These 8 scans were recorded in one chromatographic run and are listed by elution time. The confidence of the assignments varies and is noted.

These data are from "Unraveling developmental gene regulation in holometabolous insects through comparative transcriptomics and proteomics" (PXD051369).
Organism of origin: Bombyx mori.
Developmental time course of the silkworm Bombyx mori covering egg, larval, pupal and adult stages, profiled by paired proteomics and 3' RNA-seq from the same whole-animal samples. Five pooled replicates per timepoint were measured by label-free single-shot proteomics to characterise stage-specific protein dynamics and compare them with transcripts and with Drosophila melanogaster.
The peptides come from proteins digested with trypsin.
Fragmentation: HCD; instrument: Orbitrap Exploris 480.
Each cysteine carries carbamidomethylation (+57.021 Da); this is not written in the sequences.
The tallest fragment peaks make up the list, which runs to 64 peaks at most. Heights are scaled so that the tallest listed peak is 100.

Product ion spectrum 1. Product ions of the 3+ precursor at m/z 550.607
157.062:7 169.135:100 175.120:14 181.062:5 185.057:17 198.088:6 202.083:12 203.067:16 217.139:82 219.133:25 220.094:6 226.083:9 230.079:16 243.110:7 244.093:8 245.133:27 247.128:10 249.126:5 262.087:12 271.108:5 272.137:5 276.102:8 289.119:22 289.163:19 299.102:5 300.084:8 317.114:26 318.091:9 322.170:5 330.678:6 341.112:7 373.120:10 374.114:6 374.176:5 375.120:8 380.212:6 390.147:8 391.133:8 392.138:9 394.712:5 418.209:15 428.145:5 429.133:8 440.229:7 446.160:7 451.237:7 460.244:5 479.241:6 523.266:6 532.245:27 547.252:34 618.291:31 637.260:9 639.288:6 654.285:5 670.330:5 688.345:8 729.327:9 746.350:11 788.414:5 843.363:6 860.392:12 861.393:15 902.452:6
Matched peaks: 175.120 is y_1; 272.137 is y_2-NH3; 289.163 is y_2; 418.209 is y_3; 440.229 is b_4; 451.237 is b_8^2+; 523.266 is b_5-H2O; 547.252 is y_4; 618.291 is y_5; 670.330 is b_6-H2O; 688.345 is b_6; 729.327 is y_6-NH3; 746.350 is y_6; 843.363 is y_7-NH3; 860.392 is y_7; 861.393 is y_7 isotope
Possible sequences:
  KSSHTFVNQAEENR picked at isotope +3 - almost certain
Intensity explained: 25%
Bonds covered: 9 of 13
Observed mass: 1648.799 Da (M+3 peak)
Residues whose order the peaks leave open: K1-H4, T5-F6

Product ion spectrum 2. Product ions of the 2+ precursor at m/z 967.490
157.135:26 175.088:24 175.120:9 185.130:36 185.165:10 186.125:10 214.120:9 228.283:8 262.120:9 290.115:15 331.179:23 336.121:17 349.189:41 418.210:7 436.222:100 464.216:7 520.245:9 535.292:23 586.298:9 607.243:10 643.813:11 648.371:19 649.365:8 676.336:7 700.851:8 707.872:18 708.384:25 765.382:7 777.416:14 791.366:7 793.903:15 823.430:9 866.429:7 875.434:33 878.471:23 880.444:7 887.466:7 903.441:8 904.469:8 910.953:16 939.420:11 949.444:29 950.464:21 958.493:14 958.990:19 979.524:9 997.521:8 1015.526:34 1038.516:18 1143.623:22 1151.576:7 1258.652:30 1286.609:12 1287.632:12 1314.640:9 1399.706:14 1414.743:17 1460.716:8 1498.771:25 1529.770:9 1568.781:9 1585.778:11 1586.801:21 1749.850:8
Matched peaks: 157.135 is a_2; 185.130 is b_2; 262.120 is int SW[Oxidation]-CO; 290.115 is int SW[Oxidation]; 331.179 is y_2-H2O; 336.121 is int YGD; 349.189 is y_2; 418.210 is y_3-H2O; 436.222 is y_3; 520.245 is b_5; 535.292 is y_4; 643.813 is b_12^2+; 648.371 is y_5; 676.336 is b_7; 707.872 is y_12^2+; 765.382 is y_13^2+; 777.416 is y_6; 791.366 is b_8; 793.903 is y_14^2+; 866.429 is y_15-H2O^2+; 875.434 is y_15^2+; 878.471 is y_7; 910.953 is y_16^2+; 958.493 is precursor-H2O^2+; 958.990 is precursor-NH3^2+; 997.521 is y_8-H2O; 1015.526 is y_8; 1038.516 is b_10-H2O; 1143.623 is y_9; 1258.652 is y_10; 1286.609 is b_12; 1399.706 is b_13; 1414.743 is y_12; 1498.771 is b_14; 1529.770 is y_13; 1568.781 is b_15-NH3; 1585.778 is b_15; 1586.801 is y_14; 1749.850 is y_15
Possible sequences:
  IAYGDGVDKHTELVSW[Oxidation]K - more likely than not
Observed mass: 1932.965 Da

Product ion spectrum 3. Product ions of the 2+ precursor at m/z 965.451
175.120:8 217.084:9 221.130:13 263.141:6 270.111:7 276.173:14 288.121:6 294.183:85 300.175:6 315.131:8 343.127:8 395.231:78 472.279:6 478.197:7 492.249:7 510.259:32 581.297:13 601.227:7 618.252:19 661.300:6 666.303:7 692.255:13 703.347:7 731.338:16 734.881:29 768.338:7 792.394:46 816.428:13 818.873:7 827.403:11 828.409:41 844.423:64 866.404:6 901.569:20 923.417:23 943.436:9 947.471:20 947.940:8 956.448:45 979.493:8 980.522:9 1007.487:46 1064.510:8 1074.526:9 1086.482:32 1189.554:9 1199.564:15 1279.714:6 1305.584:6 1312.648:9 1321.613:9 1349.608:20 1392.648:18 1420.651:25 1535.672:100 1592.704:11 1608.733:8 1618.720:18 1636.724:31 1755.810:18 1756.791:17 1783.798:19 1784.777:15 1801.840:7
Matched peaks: 217.084 is int DT; 270.111 is int TAD-H2O; 276.173 is y_2-H2O; 288.121 is int TAD; 294.183 is y_2; 343.127 is int GD[Dehydrated]ST; 395.231 is y_3; 492.249 is y_4-H2O; 510.259 is y_4; 581.297 is y_5; 601.227 is b_6-NH3; 618.252 is b_6; 666.303 is b_13-H2O^2+; 703.347 is a_7; 731.338 is b_7; 734.881 is y_13^2+; 768.338 is b_15^2+; 792.394 is y_14^2+; 816.428 is a_8; 827.403 is b_8-NH3; 844.423 is b_8; 923.417 is y_9; 956.448 is precursor-H2O^2+; 979.493 is a_9; 1007.487 is b_9; 1064.510 is b_10; 1086.482 is y_10; 1199.564 is y_11; 1312.648 is y_12; 1321.613 is a_13; 1349.608 is b_13; 1392.648 is a_14; 1420.651 is b_14; 1535.672 is b_15; 1608.733 is a_16; 1618.720 is b_16-H2O; 1636.724 is b_16; 1783.798 is b_17
Possible sequences:
  GSSDDRIIYGD[Dehydrated]STADTFK - about even
  GSSDDRIIYGDST[Dehydrated]ADTFK - less likely
  GSSDDRIIYGDS[Dehydrated]TADTFK - less likely
Localization is not certain.
Observed mass: 1928.887 Da

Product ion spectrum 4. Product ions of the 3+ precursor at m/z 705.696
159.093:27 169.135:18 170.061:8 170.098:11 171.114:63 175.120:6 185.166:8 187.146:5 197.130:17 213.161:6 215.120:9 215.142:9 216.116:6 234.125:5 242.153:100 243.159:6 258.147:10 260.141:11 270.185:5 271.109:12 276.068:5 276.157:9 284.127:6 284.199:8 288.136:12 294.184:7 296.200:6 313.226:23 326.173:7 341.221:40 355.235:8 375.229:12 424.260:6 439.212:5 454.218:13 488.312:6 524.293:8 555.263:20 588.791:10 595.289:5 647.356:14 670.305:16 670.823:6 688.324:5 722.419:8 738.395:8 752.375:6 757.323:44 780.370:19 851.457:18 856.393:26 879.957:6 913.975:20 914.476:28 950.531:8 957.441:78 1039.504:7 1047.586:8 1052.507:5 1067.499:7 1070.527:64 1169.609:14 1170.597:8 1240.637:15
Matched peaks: 159.093 is W immonium; 258.147 is y_2-H2O; 260.141 is a_2; 276.157 is y_2; 288.136 is b_2; 375.229 is y_3; 488.312 is y_4; 524.293 is y_9^2+; 688.324 is b_13-NH3^2+; 722.419 is y_6; 851.457 is y_7; 913.975 is y_17^2+; 914.476 is y_17^2+ isotope; 950.531 is y_8; 1039.504 is a_10; 1047.586 is y_9; 1067.499 is b_10
Possible sequences:
  WTPPREDGGAPVEAYIVEK picked at isotope +1 - highly likely
Intensity explained: 21%
Bonds covered: 8 of 18
Observed mass: 2114.066 Da (M+1 peak)
Residues whose order the peaks leave open: W1-T2, P3-A10, A14-Y15, E18-K19

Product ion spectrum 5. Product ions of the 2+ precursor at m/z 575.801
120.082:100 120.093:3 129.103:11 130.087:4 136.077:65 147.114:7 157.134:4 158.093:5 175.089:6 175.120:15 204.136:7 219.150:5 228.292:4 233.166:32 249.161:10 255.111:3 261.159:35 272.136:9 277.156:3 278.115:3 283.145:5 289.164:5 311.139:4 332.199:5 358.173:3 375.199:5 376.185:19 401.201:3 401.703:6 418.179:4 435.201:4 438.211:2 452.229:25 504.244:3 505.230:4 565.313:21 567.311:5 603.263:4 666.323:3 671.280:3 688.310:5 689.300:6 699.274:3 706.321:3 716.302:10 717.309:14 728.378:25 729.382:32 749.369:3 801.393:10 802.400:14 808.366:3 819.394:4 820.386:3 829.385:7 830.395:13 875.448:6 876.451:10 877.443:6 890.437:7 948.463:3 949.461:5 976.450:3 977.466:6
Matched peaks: 120.082 is F immonium; 129.103 is y_1-H2O; 130.087 is y_1-NH3; 147.114 is y_1; 233.166 is a_2; 261.159 is b_2; 332.199 is b_3; 358.173 is y_3-NH3; 375.199 is y_3; 401.201 is y_6-H2O^2+; 504.244 is y_4; 688.310 is y_5-H2O; 689.300 is y_5-NH3; 706.321 is y_5; 801.393 is y_6-H2O; 819.394 is y_6; 890.437 is b_7
Possible sequences:
  FIALW[Oxidation]ENNK - highly likely
Intensity explained: 37%
Bonds covered: 7 of 8
Observed mass: 1149.587 Da
Residues whose order the peaks leave open: F1-I2

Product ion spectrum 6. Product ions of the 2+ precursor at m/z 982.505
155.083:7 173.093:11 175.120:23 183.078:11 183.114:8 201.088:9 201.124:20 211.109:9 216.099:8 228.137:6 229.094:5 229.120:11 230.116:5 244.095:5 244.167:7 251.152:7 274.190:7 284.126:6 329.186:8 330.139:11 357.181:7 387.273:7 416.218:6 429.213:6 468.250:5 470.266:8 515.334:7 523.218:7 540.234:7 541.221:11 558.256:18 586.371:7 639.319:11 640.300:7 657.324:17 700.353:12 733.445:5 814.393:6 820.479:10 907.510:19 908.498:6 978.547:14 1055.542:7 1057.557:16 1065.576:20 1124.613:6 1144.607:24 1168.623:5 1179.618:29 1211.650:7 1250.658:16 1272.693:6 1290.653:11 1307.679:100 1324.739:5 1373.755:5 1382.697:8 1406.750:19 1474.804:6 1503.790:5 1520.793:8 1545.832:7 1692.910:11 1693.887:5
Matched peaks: 175.120 is y_1; 201.124 is a_2; 211.109 is b_2-H2O; 216.099 is int TN; 228.137 is int VGA; 229.094 is int NN; 229.120 is b_2; 274.190 is y_2; 387.273 is y_3; 429.213 is int VTNN; 515.334 is y_4; 558.256 is b_5; 586.371 is y_5; 639.319 is b_6-H2O; 640.300 is b_6-NH3; 657.324 is b_6; 733.445 is y_6; 820.479 is y_7; 907.510 is y_8; 978.547 is y_9; 1065.576 is y_10; 1179.618 is y_11; 1250.658 is y_12; 1290.653 is y_13-NH3; 1307.679 is y_13; 1406.750 is y_14; 1520.793 is y_15
Possible sequences:
  [Acetyl]-SVTNNVGANSASSFAQLVR - more likely than not
Observed mass: 1962.995 Da

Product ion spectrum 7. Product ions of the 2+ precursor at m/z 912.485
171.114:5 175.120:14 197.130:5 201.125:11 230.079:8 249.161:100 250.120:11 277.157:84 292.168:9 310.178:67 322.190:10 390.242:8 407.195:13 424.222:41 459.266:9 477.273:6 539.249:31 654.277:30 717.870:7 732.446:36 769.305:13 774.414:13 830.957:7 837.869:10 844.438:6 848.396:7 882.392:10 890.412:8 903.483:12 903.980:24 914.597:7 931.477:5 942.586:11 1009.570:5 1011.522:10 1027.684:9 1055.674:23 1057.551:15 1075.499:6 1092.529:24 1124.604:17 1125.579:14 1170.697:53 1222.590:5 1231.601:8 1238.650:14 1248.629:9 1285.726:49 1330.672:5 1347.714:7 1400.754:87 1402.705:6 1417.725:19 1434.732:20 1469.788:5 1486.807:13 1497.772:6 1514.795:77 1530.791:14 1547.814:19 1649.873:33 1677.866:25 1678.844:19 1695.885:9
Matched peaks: 201.125 is int LS; 230.079 is int DN; 249.161 is a_2; 277.157 is b_2; 292.168 is y_2-H2O; 310.178 is y_2; 390.242 is b_3; 407.195 is y_3-NH3; 424.222 is y_3; 459.266 is b_4-H2O; 477.273 is b_4; 539.249 is y_4; 654.277 is y_5; 717.870 is y_12^2+; 732.446 is b_6; 769.305 is y_6; 774.414 is y_13^2+; 830.957 is y_14^2+; 882.392 is y_7; 903.483 is precursor-H2O^2+; 903.980 is precursor-NH3^2+; 942.586 is b_8; 1055.674 is b_9; 1075.499 is y_9-NH3; 1092.529 is y_9; 1170.697 is b_10; 1231.601 is y_10-NH3; 1248.629 is y_10; 1285.726 is b_11; 1330.672 is y_11-NH3; 1400.754 is b_12; 1434.732 is y_12; 1486.807 is a_13; 1497.772 is b_13-NH3; 1514.795 is b_13; 1530.791 is y_13-NH3; 1547.814 is y_13; 1649.873 is a_14; 1677.866 is b_14
Possible sequences:
  YLLSVRPLLDN[Deamidated]DNYK - almost certain
Intensity explained: 81%
Bonds covered: 13 of 14
Source protein: carnitine O-palmitoyltransferase (101737109, A0A8R2AIX3)
Organism: Bombyx mori
Observed mass: 1822.955 Da
Residues whose order the peaks leave open: P7-L8

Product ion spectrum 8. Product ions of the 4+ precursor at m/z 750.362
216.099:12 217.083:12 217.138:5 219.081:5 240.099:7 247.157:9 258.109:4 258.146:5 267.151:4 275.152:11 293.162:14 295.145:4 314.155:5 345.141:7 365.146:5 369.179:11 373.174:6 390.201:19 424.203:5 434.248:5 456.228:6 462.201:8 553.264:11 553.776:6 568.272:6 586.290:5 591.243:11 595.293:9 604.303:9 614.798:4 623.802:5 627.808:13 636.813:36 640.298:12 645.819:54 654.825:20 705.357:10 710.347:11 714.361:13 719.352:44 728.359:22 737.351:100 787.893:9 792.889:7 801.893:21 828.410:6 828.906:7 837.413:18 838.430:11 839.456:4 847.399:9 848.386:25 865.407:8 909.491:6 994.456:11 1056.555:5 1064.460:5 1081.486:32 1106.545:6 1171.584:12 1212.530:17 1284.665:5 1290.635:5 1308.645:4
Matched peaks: 216.099 is int SQ; 217.083 is int SE; 219.081 is int MS; 240.099 is int EQ-H2O; 258.109 is int EQ; 258.146 is y_2-H2O; 267.151 is int FF-CO; 275.152 is b_2-H2O; 293.162 is b_2; 295.145 is int FF; 345.141 is int SEQ; 365.146 is int SYN; 369.179 is y_6^2+; 373.174 is y_3-NH3; 390.201 is y_3; 424.203 is y_7-H2O^2+; 456.228 is b_3; 462.201 is int PSYN; 553.264 is y_4; 553.776 is b_10^2+; 591.243 is int PSYNE; 595.293 is b_11-H2O^2+; 604.303 is b_11^2+; 640.298 is y_5; 645.819 is b_12-H2O^2+; 654.825 is b_12^2+; 719.352 is b_13-H2O^2+; 728.359 is b_13^2+; 737.351 is y_6; 792.889 is b_14-H2O^2+; 801.893 is b_14^2+; 828.410 is b_15-H2O^2+; 828.906 is b_15-NH3^2+; 837.413 is b_15^2+; 847.399 is y_7-H2O; 848.386 is y_7-NH3; 865.407 is y_7; 994.456 is y_8; 1064.460 is y_9-NH3; 1081.486 is y_9; 1106.545 is b_10; 1212.530 is y_10; 1290.635 is b_12-H2O; 1308.645 is b_12
Possible sequences:
  [Acetyl]-LHYIGHSQGATTFFALMSEQPSYNEK - more likely than not
Observed mass: 2997.419 Da